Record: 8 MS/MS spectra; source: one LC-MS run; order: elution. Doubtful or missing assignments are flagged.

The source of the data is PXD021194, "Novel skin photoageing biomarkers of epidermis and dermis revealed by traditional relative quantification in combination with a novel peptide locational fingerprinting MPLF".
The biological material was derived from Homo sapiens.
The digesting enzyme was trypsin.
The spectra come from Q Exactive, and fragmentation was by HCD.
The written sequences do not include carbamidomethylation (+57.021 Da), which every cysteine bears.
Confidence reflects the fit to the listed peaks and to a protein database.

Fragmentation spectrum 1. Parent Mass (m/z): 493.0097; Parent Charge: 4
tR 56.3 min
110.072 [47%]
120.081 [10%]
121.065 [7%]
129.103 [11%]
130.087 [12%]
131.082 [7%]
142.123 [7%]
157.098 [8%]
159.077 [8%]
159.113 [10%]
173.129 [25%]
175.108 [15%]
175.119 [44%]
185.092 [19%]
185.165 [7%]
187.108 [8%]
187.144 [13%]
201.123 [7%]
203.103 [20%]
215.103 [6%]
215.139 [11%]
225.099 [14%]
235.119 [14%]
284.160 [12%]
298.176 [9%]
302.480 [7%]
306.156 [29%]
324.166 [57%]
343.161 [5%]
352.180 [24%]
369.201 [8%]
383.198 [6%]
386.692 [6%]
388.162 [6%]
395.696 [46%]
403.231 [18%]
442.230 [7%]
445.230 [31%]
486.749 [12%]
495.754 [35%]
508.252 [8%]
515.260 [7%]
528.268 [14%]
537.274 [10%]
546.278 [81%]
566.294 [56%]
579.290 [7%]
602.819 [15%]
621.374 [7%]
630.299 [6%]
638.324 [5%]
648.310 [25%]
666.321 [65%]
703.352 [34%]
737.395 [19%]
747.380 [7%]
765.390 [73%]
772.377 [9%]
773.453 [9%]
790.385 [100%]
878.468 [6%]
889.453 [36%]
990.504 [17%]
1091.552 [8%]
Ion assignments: y1 (175.119), y3 (403.231), y4 (566.294), y5 (703.352), y5^2 (352.180), y5^3 (235.119), y6 (790.385), y6^2 (395.696), y7 (889.453), y7^2 (445.230), y8 (990.504), y8^2 (495.754), y9 (1091.552), y9^2 (546.278), y10^2 (602.819), b2 (187.108), b3 (324.166), b5 (508.252), b7 (666.321), b8 (765.390), b8^2 (383.198), b9 (878.468), y6-H2O (772.377), y6-H2O^2 (386.692), y8-H2O^2 (486.749), y9-H2O^2 (537.274), b3-H2O (306.156), b7-H2O (648.310), b8-H2O (747.380), a2 (159.113), a7 (638.324), a8 (737.395), int GV-CO (129.103), int TG-CO (131.082), int GV (157.098), int TG (159.077), int TV-CO (173.129), int TT-CO (175.108), int PS (185.092), int IT-CO (187.144), int TV (201.123), int TT (203.103), int IT (215.139), int SH (225.099), int PSTG (343.161), int SHY (388.162), int PSTGV (442.230), Imm-H (110.072)
Best match: SVHPSTGVITTVSHYLDR (prob. 99%)
Calculated mass: 1968.0065 Da | Precursor error: +1.6 ppm | Share of listed intensity explained: 89%

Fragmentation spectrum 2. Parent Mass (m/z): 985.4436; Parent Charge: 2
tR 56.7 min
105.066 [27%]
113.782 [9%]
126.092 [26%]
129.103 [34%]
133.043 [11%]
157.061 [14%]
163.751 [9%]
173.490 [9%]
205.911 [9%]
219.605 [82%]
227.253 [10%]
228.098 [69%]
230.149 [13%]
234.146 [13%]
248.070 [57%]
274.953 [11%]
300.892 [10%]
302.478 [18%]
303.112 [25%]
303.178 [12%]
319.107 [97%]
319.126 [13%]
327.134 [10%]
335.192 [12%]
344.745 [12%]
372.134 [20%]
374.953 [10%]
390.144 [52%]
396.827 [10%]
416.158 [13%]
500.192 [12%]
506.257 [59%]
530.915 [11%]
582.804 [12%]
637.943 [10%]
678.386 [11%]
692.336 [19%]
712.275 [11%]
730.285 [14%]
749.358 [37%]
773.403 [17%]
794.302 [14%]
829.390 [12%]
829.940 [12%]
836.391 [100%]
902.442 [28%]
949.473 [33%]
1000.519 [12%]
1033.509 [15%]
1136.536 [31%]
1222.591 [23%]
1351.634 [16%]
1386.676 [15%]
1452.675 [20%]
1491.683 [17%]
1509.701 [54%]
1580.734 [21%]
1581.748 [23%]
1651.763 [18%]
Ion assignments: y2 (234.146), y3 (335.192), y5 (506.257), y6 (692.336), y7 (749.358), y8 (836.391), y9 (949.473), y11 (1222.591), y12 (1351.634), y13 (1452.675), y14 (1509.701), y15 (1580.734), y16 (1651.763), b2 (248.070), b3 (319.107), b4 (390.144), y14-H2O (1491.683), b4-H2O (372.134), b6-H2O (500.192), b8-H2O (730.285), int TK (230.149), int CAA (303.112), Imm-C(cam) (133.043), y15 13C (1581.748)
Best match: SCAAAGTECLISGWGNTKS (prob. 99%)
Calculated mass: 1968.8670 Da | Precursor error: +2.9 ppm | Share of listed intensity explained: 55%

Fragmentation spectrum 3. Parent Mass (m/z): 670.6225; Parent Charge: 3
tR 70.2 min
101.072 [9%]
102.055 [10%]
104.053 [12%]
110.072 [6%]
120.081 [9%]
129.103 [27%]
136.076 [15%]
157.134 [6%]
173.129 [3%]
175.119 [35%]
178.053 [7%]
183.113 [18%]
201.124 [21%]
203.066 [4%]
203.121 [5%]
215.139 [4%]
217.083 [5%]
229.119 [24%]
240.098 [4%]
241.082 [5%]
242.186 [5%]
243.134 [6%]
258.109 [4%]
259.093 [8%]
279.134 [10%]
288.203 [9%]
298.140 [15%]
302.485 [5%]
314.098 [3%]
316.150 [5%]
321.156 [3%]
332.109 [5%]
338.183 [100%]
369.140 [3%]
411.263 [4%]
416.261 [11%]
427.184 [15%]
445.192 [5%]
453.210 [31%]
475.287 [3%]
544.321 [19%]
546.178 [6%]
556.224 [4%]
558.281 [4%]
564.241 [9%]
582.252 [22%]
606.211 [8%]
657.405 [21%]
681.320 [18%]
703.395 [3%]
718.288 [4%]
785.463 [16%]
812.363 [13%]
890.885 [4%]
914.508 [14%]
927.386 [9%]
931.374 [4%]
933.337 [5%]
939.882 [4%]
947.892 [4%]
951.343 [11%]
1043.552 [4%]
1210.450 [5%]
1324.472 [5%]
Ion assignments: y1 (175.119), y2 (338.183), y3 (453.210), y4 (582.252), y5 (681.320), y6 (812.363), y7 (951.343), y9 (1210.450), b2 (229.119), b3 (316.150), b4 (445.192), b5 (558.281), y2-NH3 (321.156), y4-H2O (564.241), y7-H2O (933.337), y11-NH3^2 (718.288), y15-H2O^2 (939.882), b3-H2O (298.140), b4-H2O (427.184), a2 (201.124), int DS (203.066), int EL-CO (215.139), int SE (217.083), int LK (242.186), int EL (243.134), int DSE-H2O (314.098), int DSE (332.109), Imm-Q (101.072), Imm-E (102.055), Imm-M (104.053), Imm-Y (136.076)
Best match: LDSELKNMQDMVEDYR and an aluminium ion in place of three protons (+23.958 Da), position not fixed by the fragments (prob. 90%)

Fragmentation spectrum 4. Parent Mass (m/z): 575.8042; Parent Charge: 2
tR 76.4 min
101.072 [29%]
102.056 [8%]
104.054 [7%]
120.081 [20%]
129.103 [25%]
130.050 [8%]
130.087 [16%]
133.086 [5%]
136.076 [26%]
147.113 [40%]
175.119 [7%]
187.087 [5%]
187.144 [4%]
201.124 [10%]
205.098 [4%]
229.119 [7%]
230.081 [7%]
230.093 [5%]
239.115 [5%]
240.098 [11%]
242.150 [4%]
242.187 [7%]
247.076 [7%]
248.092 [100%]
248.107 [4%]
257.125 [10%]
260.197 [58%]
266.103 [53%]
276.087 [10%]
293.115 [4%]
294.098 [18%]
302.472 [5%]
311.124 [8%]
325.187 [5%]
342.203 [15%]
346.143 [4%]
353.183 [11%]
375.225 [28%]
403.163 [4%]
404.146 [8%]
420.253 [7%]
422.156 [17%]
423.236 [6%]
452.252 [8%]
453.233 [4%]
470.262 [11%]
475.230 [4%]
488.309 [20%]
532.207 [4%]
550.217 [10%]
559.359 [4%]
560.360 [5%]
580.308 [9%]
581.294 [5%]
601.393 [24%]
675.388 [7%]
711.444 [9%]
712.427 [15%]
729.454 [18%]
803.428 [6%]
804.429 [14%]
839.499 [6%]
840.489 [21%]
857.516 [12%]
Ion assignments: y1 (147.113), y2 (260.197), y3 (375.225), y4 (488.309), y5 (601.393), y6 (729.454), b2 (293.115), b3 (422.156), b4 (550.217), y1-H2O (129.103), y1-NH3 (130.087), y2-H2O (242.187), y6-H2O (711.444), y6-NH3 (712.427), y7-H2O (840.489), b3-H2O (404.146), b4-H2O (532.207), a1 (102.056), int LLD (342.203), int QLLD (470.262), Imm-Q (101.072), Imm-Y (136.076)
Best match: EYEQLLDIK (prob. 99%)
Calculated mass: 1149.5918 Da | Precursor error: +1.8 ppm | Share of listed intensity explained: 48%

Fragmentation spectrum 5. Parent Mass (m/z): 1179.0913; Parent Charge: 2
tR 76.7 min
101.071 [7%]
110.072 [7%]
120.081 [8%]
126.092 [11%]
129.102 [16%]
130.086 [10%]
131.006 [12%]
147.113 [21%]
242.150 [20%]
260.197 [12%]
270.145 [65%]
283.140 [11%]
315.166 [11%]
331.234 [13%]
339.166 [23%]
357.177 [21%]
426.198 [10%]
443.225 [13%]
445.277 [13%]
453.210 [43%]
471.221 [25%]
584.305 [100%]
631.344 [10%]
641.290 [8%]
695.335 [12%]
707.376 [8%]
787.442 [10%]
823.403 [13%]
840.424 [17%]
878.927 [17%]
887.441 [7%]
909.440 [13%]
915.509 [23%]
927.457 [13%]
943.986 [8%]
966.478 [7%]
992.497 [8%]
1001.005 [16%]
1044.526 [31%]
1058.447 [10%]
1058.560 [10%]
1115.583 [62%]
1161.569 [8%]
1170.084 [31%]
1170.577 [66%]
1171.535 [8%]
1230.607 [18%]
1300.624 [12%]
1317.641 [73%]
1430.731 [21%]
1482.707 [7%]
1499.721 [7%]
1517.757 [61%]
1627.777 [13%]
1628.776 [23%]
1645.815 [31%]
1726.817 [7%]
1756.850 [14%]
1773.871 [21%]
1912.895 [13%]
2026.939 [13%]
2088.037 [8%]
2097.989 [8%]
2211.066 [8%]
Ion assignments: y1 (147.113), y2 (260.197), y3 (331.234), y4 (445.277), y6 (631.344), y7 (787.442), y8 (915.509), y10 (1115.583), y11 (1230.607), y12 (1317.641), y13 (1430.731), y14 (1517.757), y15 (1645.815), y15^2 (823.403), y16 (1773.871), y16^2 (887.441), y17^2 (943.986), y18^2 (1001.005), y19 (2088.037), b2 (270.145), b3 (357.177), b4 (471.221), b5 (584.305), b7 (840.424), b8 (927.457), b17 (1912.895), b18 (2026.939), b19 (2097.989), b20 (2211.066), y1-H2O (129.102), y1-NH3 (130.086), y12-NH3 (1300.624), y15-NH3 (1628.776), y16-NH3 (1756.850), y16-NH3^2 (878.927), y18-NH3^2 (992.497), b3-H2O (339.166), b4-H2O (453.210), b6-NH3 (695.335), b8-H2O (909.440), a2 (242.150), a4 (443.225), precursor-H2O^2 (1170.084), precursor-NH3^2 (1170.577), int ISN (315.166), Imm-Q (101.071)
Best match: (+27.99)-QISNLQQSISDAEQRGENALK (prob. 90%)
Calculated mass: 2356.1619 Da | Precursor error: +2.6 ppm | Share of listed intensity explained: 85%

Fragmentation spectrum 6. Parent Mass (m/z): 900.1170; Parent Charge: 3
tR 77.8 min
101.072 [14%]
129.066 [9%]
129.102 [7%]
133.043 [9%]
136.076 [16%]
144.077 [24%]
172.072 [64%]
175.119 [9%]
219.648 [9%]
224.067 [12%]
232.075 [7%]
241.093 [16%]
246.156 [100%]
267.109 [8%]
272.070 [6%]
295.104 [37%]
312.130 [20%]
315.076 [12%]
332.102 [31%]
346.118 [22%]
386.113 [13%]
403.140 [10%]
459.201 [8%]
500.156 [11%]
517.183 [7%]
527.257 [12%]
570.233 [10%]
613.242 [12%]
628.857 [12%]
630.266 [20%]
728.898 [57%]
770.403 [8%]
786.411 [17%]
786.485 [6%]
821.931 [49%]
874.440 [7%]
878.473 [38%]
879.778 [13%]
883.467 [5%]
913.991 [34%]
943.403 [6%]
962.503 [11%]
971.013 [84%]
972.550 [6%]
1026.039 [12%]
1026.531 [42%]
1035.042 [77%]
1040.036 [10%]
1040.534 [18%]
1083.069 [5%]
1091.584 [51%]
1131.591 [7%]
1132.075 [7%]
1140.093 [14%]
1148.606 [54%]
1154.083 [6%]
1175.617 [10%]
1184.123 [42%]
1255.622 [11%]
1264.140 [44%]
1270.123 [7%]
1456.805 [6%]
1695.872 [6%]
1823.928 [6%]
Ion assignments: y1 (175.119), y2 (246.156), y7 (786.485), y9 (972.550), y11^2 (628.857), y13^2 (728.898), y14^2 (786.411), y15^2 (821.931), y16^2 (878.473), y17^2 (913.991), y18^2 (971.013), y19^2 (1035.042), y20^2 (1091.584), y21^2 (1148.606), y22^2 (1184.123), y23^2 (1264.140), b1 (172.072), b2 (332.102), b3 (403.140), b4 (517.183), b5 (630.266), b8 (943.403), y18-NH3^2 (962.503), y19-H2O^2 (1026.039), y19-NH3^2 (1026.531), y20-NH3^2 (1083.069), y21-NH3^2 (1140.093), y22-NH3^2 (1175.617), y23-NH3^2 (1255.622), b2-NH3 (315.076), b3-NH3 (386.113), b4-NH3 (500.156), b5-NH3 (613.242), a1 (144.077), int CA (232.075), int CAN (346.118), int CANL (459.201), Imm-Q (101.072), Imm-C(cam) (133.043)
Best match: (+43.01)-QCANLQNAIADAEQRGELALKDAR (prob. 80%)

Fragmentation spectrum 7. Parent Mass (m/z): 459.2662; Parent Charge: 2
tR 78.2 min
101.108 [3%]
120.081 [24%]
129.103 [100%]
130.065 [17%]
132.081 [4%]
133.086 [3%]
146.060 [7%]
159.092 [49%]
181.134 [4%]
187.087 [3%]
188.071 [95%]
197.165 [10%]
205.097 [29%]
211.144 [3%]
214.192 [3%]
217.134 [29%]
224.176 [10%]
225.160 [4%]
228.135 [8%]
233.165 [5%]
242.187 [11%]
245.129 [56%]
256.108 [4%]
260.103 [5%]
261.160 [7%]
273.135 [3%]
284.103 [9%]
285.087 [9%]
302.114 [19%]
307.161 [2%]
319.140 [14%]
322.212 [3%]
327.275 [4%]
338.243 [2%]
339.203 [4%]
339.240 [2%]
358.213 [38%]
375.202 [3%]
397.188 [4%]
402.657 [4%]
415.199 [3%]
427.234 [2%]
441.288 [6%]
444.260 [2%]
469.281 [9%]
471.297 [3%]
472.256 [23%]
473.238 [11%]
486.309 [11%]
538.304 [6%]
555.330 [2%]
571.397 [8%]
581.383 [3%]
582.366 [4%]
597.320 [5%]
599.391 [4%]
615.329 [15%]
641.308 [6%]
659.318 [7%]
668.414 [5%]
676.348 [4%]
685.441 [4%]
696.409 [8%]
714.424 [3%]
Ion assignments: y1 (205.097), y2 (319.140), y5 (676.348), b2 (242.187), b3 (339.240), b4 (486.309), b5 (599.391), y1-H2O (187.087), y2-NH3 (302.114), y3-NH3 (415.199), y5-NH3 (659.318), b2-H2O (224.176), b2-NH3 (225.160), b3-NH3 (322.212), b4-NH3 (469.281), b5-H2O (581.383), b5-NH3 (582.366), b6-NH3 (696.409), a1 (101.108), a2 (214.192), a5 (571.397), int LPF (358.213), int FLN (375.202), int LPFL (471.297), int PFLN (472.256), Imm-F (120.081), Imm-W (159.092)
Best match: KLPFLNW (prob. 80%); KIPFINW (prob. 20%)
I/L variants: identical fragment masses.

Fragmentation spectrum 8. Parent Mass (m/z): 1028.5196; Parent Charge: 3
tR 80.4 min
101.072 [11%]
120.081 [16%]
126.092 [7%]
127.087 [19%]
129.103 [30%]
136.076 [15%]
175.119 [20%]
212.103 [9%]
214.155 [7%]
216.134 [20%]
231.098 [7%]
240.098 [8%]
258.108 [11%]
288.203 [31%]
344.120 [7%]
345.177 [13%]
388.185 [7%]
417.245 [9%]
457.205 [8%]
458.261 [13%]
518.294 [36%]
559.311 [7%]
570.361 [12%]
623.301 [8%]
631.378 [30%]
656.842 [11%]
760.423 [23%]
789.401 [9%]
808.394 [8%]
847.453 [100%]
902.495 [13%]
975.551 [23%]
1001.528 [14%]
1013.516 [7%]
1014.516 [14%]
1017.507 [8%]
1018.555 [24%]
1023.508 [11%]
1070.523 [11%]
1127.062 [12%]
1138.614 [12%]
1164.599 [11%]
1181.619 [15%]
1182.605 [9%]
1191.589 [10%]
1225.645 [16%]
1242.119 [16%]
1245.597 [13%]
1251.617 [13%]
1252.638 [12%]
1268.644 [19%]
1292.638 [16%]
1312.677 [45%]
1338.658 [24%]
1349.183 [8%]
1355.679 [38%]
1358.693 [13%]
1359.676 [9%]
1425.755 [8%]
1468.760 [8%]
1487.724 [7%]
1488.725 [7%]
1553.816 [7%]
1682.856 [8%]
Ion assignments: y1 (175.119), y2 (288.203), y3 (417.245), y4 (518.294), y5 (631.378), y6 (760.423), y7 (847.453), y8 (1018.555), y9 (1181.619), y10 (1268.644), y11 (1355.679), y12 (1468.760), b2 (216.134), b3 (345.177), b4 (458.261), b5 (559.311), b7 (789.401), b9 (1017.507), b11 (1245.597), b11^2 (623.301), b12 (1358.693), b13 (1487.724), b14^2 (808.394), y8-NH3 (1001.528), y9-NH3 (1164.599), y10-NH3 (1251.617), y11-NH3 (1338.658), int TE (231.098), int EQ-H2O (240.098), int EQ (258.108), int DNN (344.120), int K(+43.01)SE (388.185), int IDNN (457.205), Imm-Q (101.072), Imm-Y (136.076), b13 13C (1488.725)
Best match: SKELTTEIDNNIEQISSYK(+43.01)SEITELR (prob. 90%)
Calculated mass: 3082.5306 Da | Precursor error: +2.1 ppm | Share of listed intensity explained: 62%